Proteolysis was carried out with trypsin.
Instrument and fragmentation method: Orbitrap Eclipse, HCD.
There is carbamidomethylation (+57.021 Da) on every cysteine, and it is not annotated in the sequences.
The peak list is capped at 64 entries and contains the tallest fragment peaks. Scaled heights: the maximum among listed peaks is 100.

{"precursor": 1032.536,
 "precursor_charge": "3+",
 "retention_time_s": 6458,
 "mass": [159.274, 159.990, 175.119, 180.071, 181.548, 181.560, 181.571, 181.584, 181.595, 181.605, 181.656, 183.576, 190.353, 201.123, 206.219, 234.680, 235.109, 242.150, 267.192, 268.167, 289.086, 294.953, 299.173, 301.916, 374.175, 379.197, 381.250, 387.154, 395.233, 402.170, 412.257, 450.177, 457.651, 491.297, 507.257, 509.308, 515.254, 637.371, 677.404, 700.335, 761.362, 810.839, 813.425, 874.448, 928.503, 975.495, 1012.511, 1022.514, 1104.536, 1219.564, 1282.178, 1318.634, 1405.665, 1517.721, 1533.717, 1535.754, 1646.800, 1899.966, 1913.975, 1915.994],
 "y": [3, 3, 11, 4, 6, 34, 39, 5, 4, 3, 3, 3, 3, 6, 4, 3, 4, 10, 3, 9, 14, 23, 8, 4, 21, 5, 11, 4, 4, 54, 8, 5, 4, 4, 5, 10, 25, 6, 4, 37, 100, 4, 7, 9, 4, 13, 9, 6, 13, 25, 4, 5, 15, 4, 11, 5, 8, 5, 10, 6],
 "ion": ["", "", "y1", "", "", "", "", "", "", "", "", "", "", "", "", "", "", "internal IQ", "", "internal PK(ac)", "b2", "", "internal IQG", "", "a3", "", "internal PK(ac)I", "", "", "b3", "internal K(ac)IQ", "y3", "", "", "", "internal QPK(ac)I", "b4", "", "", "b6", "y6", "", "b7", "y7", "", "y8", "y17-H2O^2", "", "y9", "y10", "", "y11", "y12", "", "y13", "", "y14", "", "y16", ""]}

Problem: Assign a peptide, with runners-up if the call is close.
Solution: {"(ac)-MDIIQGLIQQPK(ac)IQSVDETIPTLCDR": 0.99}

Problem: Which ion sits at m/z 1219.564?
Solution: The m/z 1219.564 peak is y10, meaning the last 10 residues (DETIPTLCDR), charge 1+.

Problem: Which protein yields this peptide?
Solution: Intracellular protein transport protein USO1 (USO1, P25386), residues 1 to 26.

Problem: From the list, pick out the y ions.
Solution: y1, y3, y6, y7, y8, y9, y10, y11, y12, y13, y14 and y16.

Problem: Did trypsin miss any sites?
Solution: There are none.